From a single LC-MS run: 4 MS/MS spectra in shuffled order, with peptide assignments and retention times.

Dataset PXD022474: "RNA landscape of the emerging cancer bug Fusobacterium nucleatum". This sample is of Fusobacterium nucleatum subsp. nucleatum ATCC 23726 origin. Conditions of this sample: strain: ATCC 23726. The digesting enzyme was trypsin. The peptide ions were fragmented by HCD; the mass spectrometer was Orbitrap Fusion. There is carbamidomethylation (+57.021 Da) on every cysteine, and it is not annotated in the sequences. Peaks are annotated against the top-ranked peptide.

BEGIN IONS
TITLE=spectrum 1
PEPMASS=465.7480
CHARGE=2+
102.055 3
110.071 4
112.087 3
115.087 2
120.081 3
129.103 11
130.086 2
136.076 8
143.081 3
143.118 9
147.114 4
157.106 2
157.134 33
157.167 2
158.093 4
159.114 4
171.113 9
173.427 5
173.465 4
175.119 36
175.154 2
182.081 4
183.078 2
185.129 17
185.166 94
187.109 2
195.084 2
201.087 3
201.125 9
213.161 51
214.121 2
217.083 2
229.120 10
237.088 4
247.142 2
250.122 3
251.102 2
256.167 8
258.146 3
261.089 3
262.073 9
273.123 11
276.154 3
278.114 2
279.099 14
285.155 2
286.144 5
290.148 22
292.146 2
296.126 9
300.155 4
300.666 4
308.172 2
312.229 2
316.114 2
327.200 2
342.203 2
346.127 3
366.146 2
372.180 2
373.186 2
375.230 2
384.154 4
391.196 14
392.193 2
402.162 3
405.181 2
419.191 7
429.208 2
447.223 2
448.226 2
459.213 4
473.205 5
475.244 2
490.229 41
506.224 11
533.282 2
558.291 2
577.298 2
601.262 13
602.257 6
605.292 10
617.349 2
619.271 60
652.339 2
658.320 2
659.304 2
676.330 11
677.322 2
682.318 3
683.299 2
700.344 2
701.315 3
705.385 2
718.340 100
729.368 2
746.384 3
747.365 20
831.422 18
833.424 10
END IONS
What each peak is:
175.12  y(1)
290.15  y(2)
419.19  y(3)
490.23  y(4)
619.27  y(5)
718.34  y(6)
831.42  y(7)
213.16  b(2)
312.23  b(3)
158.09  y(1)-NH3
273.12  y(2)-NH3
402.16  y(3)-NH3
473.21  y(4)-NH3
601.26  y(5)-H2O
701.32  y(6)-NH3
185.17  a(2)
183.08  int(EA-H2O)
201.09  int(EA)
201.13  int(VE-CO)
229.12  int(VE)
300.16  int(VEA)
316.11  int(AED)
342.20  int(LVE)
102.06  Imm-E
112.09  Imm-R-NH3
Candidate: VLVEAEDR (confidence 99%)
tR = 20.8 min

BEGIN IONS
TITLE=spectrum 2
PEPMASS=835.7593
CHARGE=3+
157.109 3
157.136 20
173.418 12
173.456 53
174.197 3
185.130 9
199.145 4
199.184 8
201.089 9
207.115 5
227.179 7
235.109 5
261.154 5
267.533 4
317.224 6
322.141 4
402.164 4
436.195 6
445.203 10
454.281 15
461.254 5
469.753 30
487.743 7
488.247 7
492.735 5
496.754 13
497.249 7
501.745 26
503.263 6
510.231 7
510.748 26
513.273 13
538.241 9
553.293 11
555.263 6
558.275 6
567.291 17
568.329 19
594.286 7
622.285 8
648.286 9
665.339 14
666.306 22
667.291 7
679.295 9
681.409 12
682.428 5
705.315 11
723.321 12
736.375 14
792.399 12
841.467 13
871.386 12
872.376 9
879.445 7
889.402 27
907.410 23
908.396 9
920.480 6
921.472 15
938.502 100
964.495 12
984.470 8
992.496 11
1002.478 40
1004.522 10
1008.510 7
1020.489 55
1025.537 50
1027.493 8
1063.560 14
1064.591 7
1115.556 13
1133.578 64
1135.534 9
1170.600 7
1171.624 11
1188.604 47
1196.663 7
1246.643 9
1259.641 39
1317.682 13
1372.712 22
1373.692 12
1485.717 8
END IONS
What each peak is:
317.22  y(3)
454.28  y(4)
568.33  y(5)
681.41  y(6)
938.50  y(8)
469.75  y(8)(2+)
1025.54  y(9)
513.27  y(9)(2+)
1188.60  y(10)
1259.64  y(11)
1372.71  y(12)
201.09  b(2)
538.24  b(5)
666.31  b(6)
723.32  b(7)
907.41  b(9)
1020.49  b(10)
510.75  b(10)(2+)
1133.58  b(11)
567.29  b(11)(2+)
1246.64  b(12)
1317.68  b(13)
921.47  y(8)-NH3
1008.51  y(9)-NH3
1170.60  y(10)-H2O
648.29  b(6)-H2O
705.32  b(7)-H2O
889.40  b(9)-H2O
445.20  b(9)-H2O(2+)
1002.48  b(10)-H2O
501.75  b(10)-H2O(2+)
1115.56  b(11)-H2O
558.28  b(11)-H2O(2+)
992.50  a(10)
199.18  int(II-CO)
207.12  int(AY-CO)
227.18  int(II)
235.11  int(AY)
622.29  int(PCINH)
Candidate: EAEAHQGPSIIIAYSPCINHGIK (confidence 99%)
Probable co-eluting peptide: ALSDGYVDIAGPSYNK, 2+, precursor 835.41. Ions: b(2) 185.13, y(6) 665.34, y(7) 736.38, y(10) 1063.56, y(14) 1485.72
tR = 27.9 min

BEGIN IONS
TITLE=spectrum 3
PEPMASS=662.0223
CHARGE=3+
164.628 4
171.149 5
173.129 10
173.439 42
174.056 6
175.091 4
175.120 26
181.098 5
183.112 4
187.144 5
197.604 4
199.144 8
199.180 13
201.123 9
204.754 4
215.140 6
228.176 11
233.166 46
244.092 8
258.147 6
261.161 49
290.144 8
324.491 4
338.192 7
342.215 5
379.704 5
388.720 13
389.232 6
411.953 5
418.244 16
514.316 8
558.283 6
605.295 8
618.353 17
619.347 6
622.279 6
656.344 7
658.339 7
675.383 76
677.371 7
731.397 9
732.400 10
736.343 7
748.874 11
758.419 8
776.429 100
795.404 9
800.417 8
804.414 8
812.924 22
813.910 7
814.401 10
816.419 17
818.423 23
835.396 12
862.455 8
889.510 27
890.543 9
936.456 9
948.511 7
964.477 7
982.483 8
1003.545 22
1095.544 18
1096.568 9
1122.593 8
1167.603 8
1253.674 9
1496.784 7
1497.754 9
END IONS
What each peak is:
175.12  y(1)
290.14  y(2)
418.24  y(3)
618.35  y(5)
675.38  y(6)
338.19  y(6)(2+)
776.43  y(7)
388.72  y(7)(2+)
889.51  y(8)
1003.55  y(9)
748.87  y(13)(2+)
812.92  y(14)(2+)
862.46  y(15)(2+)
261.16  b(2)
731.40  b(6)
1095.54  b(9)
758.42  y(7)-H2O
379.70  y(7)-H2O(2+)
804.41  y(14)-NH3(2+)
342.22  b(3)-H2O
800.42  b(7)-H2O
964.48  b(8)-NH3
233.17  a(2)
656.34  prec-NH3(3+)
173.13  int(SI-CO)
183.11  int(SI-H2O)
187.14  int(LT-CO)
201.12  int(SI)
215.14  int(LT)
244.09  int(NE)
258.15  int(GSI)
Candidate: IFVKNESYNLTGSIKDR (confidence 99%)
tR = 24.3 min

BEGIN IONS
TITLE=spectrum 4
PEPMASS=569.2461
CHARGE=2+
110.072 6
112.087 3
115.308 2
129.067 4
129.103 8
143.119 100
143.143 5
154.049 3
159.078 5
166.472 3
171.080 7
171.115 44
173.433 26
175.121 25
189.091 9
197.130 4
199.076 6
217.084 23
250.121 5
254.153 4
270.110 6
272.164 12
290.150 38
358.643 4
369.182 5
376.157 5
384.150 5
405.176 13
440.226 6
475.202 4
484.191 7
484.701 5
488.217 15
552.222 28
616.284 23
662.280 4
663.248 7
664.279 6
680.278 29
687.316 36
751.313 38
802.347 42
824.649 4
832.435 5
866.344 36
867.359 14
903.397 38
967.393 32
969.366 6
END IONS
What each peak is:
175.12  y(1)
290.15  y(2)
405.18  y(3)
552.22  y(4)
680.28  y(5)
751.31  y(6)
376.16  y(6)(2+)
866.34  y(7)
967.39  y(8)
484.19  y(8)(2+)
171.12  b(2)
272.16  b(3)
488.22  y(4)-CH4SO
663.25  y(5)-NH3
687.32  y(6)-CH4SO
802.35  y(7)-CH4SO
903.40  y(8)-CH4SO
475.20  y(8)-H2O(2+)
254.15  b(3)-H2O
369.18  b(4)-H2O
440.23  b(5)-H2O
143.12  a(2)
189.09  int(TD-CO)
199.08  int(TD-H2O)
217.08  int(TD)
112.09  Imm-R-NH3
Candidate: GLTDAQM(ox)DDR (confidence 99%)
tR = 18.8 min